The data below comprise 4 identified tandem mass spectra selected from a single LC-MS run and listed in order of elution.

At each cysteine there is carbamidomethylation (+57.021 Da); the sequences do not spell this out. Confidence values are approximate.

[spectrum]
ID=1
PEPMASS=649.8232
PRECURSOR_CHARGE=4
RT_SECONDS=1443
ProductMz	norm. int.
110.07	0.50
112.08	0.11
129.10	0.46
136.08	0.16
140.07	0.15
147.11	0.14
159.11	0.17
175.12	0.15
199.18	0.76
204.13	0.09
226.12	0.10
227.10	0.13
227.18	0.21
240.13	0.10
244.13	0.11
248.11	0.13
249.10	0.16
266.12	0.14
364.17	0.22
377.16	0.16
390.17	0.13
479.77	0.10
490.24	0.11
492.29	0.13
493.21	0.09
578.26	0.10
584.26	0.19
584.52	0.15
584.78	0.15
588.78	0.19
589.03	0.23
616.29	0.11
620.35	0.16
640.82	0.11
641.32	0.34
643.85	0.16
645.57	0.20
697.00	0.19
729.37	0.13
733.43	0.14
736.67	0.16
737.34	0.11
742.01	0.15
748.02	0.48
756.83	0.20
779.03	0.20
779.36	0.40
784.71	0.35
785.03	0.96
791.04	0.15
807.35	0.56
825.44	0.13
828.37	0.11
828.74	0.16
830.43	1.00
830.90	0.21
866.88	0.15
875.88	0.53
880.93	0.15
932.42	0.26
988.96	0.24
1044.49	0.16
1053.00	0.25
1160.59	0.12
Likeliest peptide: LIQHQLIHTGERPYECKECGK
Confidence in the match: almost certain, 99%
Explained intensity: 44%
Peak identities: imm H 110.07; y1-H2O 129.10; imm Y 136.08; y1 147.11; a2 199.18; y2 204.13; b2 227.18; int(QH) 266.12; y3 364.17; b4 492.29; y4 493.21; y14³⁺ 584.26; b5 620.35; precursor-NH3⁴⁺ 645.57; b6 733.43; y18³⁺ 748.02; y12²⁺ 756.83; y13²⁺ 807.35; y14-H2O²⁺ 866.88; y14²⁺ 875.88; y15²⁺ 932.42; y16²⁺ 988.96; y17-NH3²⁺ 1044.49; y17²⁺ 1053.00

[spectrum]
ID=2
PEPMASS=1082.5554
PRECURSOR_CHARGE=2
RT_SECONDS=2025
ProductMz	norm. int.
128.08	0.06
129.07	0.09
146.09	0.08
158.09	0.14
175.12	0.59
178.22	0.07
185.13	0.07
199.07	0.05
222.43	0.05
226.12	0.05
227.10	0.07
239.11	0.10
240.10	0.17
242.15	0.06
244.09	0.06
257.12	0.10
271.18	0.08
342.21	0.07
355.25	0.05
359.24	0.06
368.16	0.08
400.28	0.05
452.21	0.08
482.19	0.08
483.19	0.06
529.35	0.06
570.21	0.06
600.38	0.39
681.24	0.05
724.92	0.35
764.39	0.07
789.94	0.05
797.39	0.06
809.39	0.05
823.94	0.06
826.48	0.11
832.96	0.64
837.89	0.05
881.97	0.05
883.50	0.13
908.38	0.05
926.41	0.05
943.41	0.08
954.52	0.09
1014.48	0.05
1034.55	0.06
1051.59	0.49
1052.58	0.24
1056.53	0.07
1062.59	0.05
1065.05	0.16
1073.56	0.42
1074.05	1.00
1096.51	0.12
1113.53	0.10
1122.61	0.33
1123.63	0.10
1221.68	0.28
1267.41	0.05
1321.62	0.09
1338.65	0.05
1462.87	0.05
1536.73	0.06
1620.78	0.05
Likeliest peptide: QQQDSEARVAPAGPEAGLALR
Confidence in the match: almost certain, 99%
Explained intensity: 82%
Peak identities: int(AG) 129.07; y1-NH3 158.09; y1 175.12; int(LA) 185.13; int(PAG) 226.12; int(PE) 227.10; b2-H2O 239.11; b2-NH3 240.10; int(AGL) 242.15; int(QD) 244.09; b2 257.12; y2-NH3 271.18; y3-NH3 342.21; y3 359.24; b3-NH3 368.16; int(PAGPE) 452.21; b4-H2O 482.19; b4-NH3 483.19; y5 529.35; b5-NH3 570.21; y6 600.38; y15²⁺ 724.92; b16-H2O²⁺ 809.39; y17-H2O²⁺ 823.94; y8 826.48; y17²⁺ 832.96; b17-H2O²⁺ 837.89; y18-NH3²⁺ 881.97; y9 883.50; b8-NH3 926.41; b8 943.41; y10 954.52; y11-NH3 1034.55; y11 1051.59; precursor-H2O²⁺ 1073.56; precursor-NH3²⁺ 1074.05; b10-NH3 1096.51; b10 1113.53; y12 1122.61; y13 1221.68; b13-NH3 1321.62; b13 1338.65

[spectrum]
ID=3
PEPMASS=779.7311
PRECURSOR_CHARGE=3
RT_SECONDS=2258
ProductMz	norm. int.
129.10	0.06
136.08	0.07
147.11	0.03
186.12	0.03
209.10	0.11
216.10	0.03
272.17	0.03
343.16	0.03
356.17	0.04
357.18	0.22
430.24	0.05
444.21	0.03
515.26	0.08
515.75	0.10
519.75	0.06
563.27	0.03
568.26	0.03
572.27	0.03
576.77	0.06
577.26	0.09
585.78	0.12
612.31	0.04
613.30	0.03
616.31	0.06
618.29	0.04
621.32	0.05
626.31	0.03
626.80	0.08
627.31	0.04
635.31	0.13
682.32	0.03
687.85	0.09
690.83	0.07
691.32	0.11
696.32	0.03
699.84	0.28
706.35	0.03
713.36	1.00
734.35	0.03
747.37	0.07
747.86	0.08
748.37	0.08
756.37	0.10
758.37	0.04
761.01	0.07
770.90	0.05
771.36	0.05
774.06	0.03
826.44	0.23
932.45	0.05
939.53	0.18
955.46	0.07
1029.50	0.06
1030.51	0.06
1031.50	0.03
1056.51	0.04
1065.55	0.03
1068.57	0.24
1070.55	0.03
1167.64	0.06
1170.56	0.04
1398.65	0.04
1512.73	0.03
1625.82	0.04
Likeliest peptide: AHFKDDLQTNVEIIPGESAPR
Confidence in the match: almost certain, 99%
Explained intensity: 73%
Peak identities: b2 209.10; int(TN) 216.10; y2 272.17; int(NVE) 343.16; b3 356.17; y7²⁺ 357.18; y4 430.24; int(TNVE) 444.21; b9-H2O²⁺ 519.75; b10-H2O²⁺ 576.77; b10-NH3²⁺ 577.26; b10²⁺ 585.78; y6 616.31; b11-H2O²⁺ 626.31; b11-NH3²⁺ 626.80; b11²⁺ 635.31; b12-H2O²⁺ 690.83; b12-NH3²⁺ 691.32; y7-NH3 696.32; b12²⁺ 699.84; y7 713.36; b13-H2O²⁺ 747.37; b13-NH3²⁺ 747.86; b13²⁺ 756.37; precursor-NH3³⁺ 774.06; y8 826.44; y9 939.53; b8 955.46; b9 1056.51; y10 1068.57; y11 1167.64; b10 1170.56; b12 1398.65

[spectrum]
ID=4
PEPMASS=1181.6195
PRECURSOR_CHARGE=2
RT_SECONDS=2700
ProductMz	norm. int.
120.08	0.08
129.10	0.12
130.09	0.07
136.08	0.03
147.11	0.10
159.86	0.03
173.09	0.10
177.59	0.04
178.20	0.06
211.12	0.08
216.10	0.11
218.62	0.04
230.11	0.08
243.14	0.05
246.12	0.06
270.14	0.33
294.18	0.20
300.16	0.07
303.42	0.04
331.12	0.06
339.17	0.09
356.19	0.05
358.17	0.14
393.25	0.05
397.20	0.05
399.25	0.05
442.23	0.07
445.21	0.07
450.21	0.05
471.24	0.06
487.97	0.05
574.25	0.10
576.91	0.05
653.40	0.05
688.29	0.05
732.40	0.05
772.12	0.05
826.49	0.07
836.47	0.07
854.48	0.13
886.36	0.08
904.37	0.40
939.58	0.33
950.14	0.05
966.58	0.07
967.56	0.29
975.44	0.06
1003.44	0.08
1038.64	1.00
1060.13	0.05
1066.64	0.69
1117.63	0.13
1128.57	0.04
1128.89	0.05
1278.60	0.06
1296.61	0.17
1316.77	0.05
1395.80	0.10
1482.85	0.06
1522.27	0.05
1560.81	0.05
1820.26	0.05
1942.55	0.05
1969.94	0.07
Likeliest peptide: ARQILANSIVPPYSENTDVFK
Confidence in the match: highly likely, 90%
Explained intensity: 57%
Peak identities: imm F 120.08; y1-H2O 129.10; y1-NH3 130.09; imm Y 136.08; y1 147.11; b2-NH3 211.12; y2 294.18; int(SEN) 331.12; b3-NH3 339.17; int(PPY) 358.17; y3 393.25; int(PPYS) 445.21; int(PPYSE) 574.25; b6 653.40; int(PPYSEN) 688.29; a8 826.49; b8-H2O 836.47; b8 854.48; a9 939.58; b9 967.56; a10 1038.64; b10 1066.64; y11-H2O 1278.60; y11 1296.61

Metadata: Experimental condition: run type: standard. The spectra were recorded with HCD fragmentation. Material: synthetic peptides.